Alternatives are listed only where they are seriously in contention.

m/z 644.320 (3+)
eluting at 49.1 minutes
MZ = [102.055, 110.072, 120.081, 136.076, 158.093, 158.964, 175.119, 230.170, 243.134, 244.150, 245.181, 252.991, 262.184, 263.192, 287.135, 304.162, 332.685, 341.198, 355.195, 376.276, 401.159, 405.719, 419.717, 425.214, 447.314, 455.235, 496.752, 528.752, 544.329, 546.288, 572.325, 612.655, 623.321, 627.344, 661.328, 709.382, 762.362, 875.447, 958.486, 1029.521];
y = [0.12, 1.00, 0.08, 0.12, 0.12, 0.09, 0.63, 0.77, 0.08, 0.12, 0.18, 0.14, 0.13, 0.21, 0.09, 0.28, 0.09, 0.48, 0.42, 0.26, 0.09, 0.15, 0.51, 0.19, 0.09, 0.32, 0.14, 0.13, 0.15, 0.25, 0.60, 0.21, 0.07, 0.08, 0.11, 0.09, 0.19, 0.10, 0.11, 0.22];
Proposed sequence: (tmt)-NK(succ)HEAM(ox)ITDLEER [fairly confident]
Chemical formula: C77[13C]4H132N21[15N]O30S
Calculated mass: 1929.9305 Da
Intensity explained: 67%
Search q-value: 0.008
Organism: Mus musculus
Observed mass: 1929.938 Da
Order not fixed by the main ion series: N1-K2, T8-D9, L10-E11
Peak identities:
mz,ion
175.119,y1
304.162,y2
546.288,y4
762.362,y6
875.447,y7
572.325,b2
709.382,b3
355.195,b3 2+
419.717,b4 2+
455.235,b5 2+
528.752,b6 2+
158.093,y1-NH3
287.135,y2-NH3
958.486,y8-CH4SO
1029.521,y9-CH4SO
544.329,a2
243.134,internal-LE
102.055,immonium E
110.072,immonium H
230.170,tag ion

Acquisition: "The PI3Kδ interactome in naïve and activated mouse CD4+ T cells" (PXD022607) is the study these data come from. Material from Mus musculus was analysed. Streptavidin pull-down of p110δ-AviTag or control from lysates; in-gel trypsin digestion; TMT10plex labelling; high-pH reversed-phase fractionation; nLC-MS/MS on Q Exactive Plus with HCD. The sample: material: CD4+ T cell blasts; extract: streptavidin affinity purification; mixed: p110δ-AviTag vs control pull-down, unstimulated vs TCR-stimulated. The protease used was trypsin. Spectra were recorded on Q Exactive Plus using HCD fragmentation.